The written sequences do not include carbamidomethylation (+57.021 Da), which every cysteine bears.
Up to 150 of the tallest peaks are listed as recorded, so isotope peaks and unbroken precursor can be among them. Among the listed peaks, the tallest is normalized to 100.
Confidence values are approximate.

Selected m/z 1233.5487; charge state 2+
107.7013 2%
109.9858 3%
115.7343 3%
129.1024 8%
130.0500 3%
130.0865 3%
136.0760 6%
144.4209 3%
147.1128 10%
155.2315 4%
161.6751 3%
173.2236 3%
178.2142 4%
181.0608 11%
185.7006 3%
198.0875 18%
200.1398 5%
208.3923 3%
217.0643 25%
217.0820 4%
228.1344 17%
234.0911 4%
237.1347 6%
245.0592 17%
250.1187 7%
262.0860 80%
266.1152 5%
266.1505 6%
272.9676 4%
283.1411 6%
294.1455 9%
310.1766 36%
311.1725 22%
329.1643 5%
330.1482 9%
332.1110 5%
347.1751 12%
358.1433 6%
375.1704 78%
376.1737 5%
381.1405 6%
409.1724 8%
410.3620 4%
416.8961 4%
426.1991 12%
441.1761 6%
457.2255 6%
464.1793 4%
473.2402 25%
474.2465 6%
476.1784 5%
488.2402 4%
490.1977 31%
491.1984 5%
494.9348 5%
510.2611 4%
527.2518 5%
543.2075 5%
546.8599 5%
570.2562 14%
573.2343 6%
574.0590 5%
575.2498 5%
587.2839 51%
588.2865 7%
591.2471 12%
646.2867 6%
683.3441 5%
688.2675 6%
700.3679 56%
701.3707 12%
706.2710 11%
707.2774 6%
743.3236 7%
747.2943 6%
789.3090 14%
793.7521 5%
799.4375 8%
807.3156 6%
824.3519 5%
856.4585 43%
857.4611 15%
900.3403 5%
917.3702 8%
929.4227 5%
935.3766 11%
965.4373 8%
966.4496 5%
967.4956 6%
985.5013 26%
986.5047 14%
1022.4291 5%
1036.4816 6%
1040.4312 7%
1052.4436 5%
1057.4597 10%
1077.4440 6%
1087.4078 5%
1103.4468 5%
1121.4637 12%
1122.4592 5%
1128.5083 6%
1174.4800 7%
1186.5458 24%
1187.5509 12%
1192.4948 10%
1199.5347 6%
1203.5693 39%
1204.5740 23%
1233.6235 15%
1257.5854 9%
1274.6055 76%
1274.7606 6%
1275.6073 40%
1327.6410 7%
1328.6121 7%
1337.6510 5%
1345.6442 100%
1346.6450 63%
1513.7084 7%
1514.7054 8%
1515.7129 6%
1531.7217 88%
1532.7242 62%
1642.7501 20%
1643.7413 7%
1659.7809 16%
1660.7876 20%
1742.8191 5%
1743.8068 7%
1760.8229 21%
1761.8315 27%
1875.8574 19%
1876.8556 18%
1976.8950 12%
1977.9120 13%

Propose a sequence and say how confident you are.
M[Oxidation]NIDTDTQW[Oxidation]AAW[Oxidation]EGVLNYYK (confidence 99%)

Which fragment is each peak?
mz,ion
147.1128,y1
310.1766,y2
473.2402,y3
587.2839,y4
700.3679,y5
799.4375,y6
856.4585,y7
985.5013,y8
1531.7217,y12
1659.7809,y13
1760.8229,y14
1875.8574,y15
1976.8950,y16
262.0860,b2
375.1704,b3
490.1977,b4
591.2471,b5
706.2710,b6
807.3156,b7
935.3766,b8
129.1024,y1-H2O
130.0865,y1-NH3
570.2562,y4-NH3
683.3441,y5-NH3
967.4956,y8-H2O
1513.7084,y12-H2O
1514.7054,y12-NH3
1642.7501,y13-NH3
1742.8191,y14-H2O
1743.8068,y14-NH3
929.4227,y15-H2O++
198.0875,b2-CH4SO
245.0592,b2-NH3
311.1725,b3-CH4SO
358.1433,b3-NH3
426.1991,b4-CH4SO
527.2518,b5-CH4SO
573.2343,b5-H2O
688.2675,b6-H2O
743.3236,b7-CH4SO
789.3090,b7-H2O
917.3702,b8-H2O
234.0911,a2
347.1751,a3
200.1398,NI-CO internal
217.0820,DT internal
228.1344,NI internal
332.1110,DTD internal
441.1761,NYY internal
136.0760,Y immonium
376.1737,b3 M+1
474.2465,y3 M+1
491.1984,b4 M+1
588.2865,y4 M+1
701.3707,y5 M+1
707.2774,b6 M+1
857.4611,y7 M+1
986.5047,y8 M+1
1515.7129,y12-NH3 M+1
1532.7242,y12 M+1
1643.7413,y13-NH3 M+1
1660.7876,y13 M+1
1761.8315,y14 M+1
1876.8556,y15 M+1
1977.9120,y16 M+1

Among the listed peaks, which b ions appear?
b2, b3, b4, b5, b6, b7 and b8.